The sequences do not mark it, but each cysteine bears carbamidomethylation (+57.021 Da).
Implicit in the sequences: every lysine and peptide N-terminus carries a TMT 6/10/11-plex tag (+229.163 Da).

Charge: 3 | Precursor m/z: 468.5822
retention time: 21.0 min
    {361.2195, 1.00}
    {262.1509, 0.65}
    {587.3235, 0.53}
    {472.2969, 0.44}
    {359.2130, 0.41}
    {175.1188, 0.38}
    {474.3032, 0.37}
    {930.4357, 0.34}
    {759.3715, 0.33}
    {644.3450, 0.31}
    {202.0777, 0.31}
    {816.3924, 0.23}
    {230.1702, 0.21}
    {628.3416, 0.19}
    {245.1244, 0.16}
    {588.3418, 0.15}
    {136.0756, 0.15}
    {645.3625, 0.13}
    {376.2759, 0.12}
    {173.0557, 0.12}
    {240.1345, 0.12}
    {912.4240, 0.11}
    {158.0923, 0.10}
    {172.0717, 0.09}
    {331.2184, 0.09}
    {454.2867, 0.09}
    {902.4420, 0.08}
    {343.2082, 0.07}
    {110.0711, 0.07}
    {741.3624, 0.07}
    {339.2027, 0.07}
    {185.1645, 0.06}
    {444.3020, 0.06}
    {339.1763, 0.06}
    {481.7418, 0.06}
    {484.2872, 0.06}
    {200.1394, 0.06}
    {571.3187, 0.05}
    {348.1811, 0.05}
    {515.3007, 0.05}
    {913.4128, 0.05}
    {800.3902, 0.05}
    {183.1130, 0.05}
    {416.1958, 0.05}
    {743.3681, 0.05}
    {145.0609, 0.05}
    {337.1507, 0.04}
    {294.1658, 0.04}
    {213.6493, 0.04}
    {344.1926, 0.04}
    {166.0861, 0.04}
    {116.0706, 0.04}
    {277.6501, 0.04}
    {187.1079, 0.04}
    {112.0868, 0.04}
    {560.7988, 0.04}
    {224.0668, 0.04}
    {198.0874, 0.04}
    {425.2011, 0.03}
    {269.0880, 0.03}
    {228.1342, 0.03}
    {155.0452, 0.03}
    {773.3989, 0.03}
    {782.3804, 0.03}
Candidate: ELDGN(deam)GNIVSR (confidence 0.99)
Elemental formula: C55[13C]4H99N16[15N]O22 | Precursor mass error: -0.5 ppm | Matched intensity: 80% | Bond coverage: 10 of 10 | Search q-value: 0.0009 | Protein match: Carboxypeptidase regulatory-like domain-containing protein (EU348_17620, A0A411DRC8) | Observed mass: 1402.725 Da | Residues the ladder does not order: none
Assignments: 361.22 = y3; 262.15 = y2; 587.32 = b3; 472.30 = b2; 359.21 = b1; 175.12 = y1; 474.30 = y4; 930.44 = b7; 759.37 = b5; 644.35 = b4; 816.39 = b6; 230.17 = tag ion; 628.34 = y6-17; 245.12 = y2-17; 588.34 = y5; 645.36 = y6; 173.06 = int. DG; 912.42 = b7-18; 158.09 = y1-17; 172.07 = int. GN; 331.22 = a1; 454.29 = b2-18; 902.44 = a7; 343.21 = y3-18; 741.36 = b5-18; 444.30 = a2; 200.14 = int. NI-28; 571.32 = y5-17; 913.41 = b7-17; 800.39 = y8-17; 743.37 = y7-17; 145.06 = int. DG-28; 344.19 = y3-17; 187.11 = int. VS; 112.09 = imm. R-17; 228.13 = int. NI

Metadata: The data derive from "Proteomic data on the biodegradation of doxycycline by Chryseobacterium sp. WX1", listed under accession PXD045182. The sample was prepared from Chryseobacterium sp. P567. Sample conditions: strain: WX1; material: cells; time: 24 h; medium: doxycycline degradation medium. Proteolysis: trypsin. Setup: Orbitrap Exploris 480, HCD.